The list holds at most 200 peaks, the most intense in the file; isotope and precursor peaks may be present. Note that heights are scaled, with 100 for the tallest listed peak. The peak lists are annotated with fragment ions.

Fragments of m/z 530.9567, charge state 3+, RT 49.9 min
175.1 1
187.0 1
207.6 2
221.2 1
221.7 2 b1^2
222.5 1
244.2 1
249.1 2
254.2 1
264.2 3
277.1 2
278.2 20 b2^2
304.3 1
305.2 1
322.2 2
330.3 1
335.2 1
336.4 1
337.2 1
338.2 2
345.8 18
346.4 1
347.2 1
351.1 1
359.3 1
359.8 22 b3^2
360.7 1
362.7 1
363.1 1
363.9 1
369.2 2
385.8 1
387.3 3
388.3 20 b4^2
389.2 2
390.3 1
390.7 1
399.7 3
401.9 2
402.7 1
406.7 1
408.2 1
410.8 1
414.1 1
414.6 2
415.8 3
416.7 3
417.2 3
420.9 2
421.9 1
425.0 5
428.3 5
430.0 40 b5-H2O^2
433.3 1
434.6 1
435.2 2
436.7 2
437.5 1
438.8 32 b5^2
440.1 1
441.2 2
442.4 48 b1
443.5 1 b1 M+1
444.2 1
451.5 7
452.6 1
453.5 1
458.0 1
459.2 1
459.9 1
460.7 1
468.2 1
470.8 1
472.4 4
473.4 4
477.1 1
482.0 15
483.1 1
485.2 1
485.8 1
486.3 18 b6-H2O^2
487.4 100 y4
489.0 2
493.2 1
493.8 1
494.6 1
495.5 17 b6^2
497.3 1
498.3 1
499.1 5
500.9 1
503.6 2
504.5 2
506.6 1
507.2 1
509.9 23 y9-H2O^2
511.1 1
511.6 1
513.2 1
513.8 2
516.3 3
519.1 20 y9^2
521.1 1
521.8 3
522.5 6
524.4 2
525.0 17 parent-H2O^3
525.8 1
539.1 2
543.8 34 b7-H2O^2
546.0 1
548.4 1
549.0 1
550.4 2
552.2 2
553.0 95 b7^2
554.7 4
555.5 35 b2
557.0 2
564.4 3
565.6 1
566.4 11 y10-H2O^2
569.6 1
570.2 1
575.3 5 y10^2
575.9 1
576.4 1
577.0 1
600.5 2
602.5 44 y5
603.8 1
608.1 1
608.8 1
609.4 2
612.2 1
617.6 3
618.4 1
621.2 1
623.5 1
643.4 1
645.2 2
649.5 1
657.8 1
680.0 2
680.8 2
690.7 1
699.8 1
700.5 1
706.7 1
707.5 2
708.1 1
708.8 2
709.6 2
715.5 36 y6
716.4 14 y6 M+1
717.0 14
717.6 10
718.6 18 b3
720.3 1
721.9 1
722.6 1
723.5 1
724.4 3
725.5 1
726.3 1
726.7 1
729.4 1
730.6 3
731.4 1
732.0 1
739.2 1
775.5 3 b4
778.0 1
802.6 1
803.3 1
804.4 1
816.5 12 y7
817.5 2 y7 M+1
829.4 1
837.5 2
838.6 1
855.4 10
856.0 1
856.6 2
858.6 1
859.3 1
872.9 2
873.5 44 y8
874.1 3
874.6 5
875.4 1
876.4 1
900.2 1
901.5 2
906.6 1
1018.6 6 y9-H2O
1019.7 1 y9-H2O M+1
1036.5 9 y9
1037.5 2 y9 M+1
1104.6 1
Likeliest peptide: [TMTpro]-HLYGTLDPNTR
Certainty: 99%
Precursor mass error: -0.2 ppm; Explained intensity: 71%; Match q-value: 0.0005; Source protein: Cytoplasmic dynein 1 heavy chain 1 (Dync1h1, Q9JHU4); Location: 2261-2271; Organism: Mus musculus; Neutral mass: 1589.848 Da; Cleavage: one end was not made by the enzyme; Order not fixed by the main ion series: P8-R11

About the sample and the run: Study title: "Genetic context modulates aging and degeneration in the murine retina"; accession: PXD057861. The biological source of the sample is Mus musculus. Experimental condition: material: retina; mixed conditions: nine mouse strains at 4, 12 and 18 months, both sexes, plus pooled carrier channel. For digestion, trypsin was used. The measurements used Orbitrap Eclipse as the mass spectrometer and CID for fragmentation. The fragment scans are low resolution (about ±0.5 m/z).